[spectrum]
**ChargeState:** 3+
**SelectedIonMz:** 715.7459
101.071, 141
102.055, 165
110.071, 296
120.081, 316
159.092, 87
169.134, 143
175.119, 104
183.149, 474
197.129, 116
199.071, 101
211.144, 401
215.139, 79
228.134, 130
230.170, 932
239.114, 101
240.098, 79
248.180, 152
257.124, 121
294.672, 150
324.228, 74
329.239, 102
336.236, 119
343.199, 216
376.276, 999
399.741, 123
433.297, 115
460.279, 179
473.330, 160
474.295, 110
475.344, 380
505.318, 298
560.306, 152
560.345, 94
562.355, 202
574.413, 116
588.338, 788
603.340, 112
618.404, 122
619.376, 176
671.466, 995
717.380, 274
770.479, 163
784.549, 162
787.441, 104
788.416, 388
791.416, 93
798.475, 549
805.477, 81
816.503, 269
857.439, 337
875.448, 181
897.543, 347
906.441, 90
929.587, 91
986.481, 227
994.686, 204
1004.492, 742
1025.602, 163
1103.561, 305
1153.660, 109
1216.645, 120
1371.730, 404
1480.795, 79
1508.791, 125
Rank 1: (+229.16)-MIENASEVLITPLEK(+229.16), probability 99%
Molecular formula: C90[13C]8H167N19[15N]2O29S | Theoretical neutral mass: 2144.2168 Da | Mass error: -0.5 ppm | Matched intensity: 37% | Bonds covered: 12 of 14 | Observed mass: 2144.216 Da | Order not shown by the fragments: M1-I2, T11-P12
Identified fragments:
- y1, 376.28
- y2, 505.32
- y3, 618.40
- y5, 816.50
- y6, 929.59
- b2, 474.30
- b3, 603.34
- b4, 717.38
- b5, 788.42
- b6, 875.45
- b7, 1004.49
- b8, 1103.56
- b9, 1216.65
- b6-H2O, 857.44
- b7-H2O, 986.48
- immonium E, 102.06
- tag ion, 230.17

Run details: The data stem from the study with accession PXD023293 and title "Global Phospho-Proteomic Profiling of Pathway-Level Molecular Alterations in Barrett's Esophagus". Sample: Homo sapiens. Sample details: material: esophageal biopsy; multiplexed: Barrett's esophagus, paired adjacent normal and non-Barrett's control biopsies. Proteins were proteolysed with trypsin. MS used: Q Exactive HF-X. Fragment peaks have been charge-reduced to 1+ wherever their charge could be determined.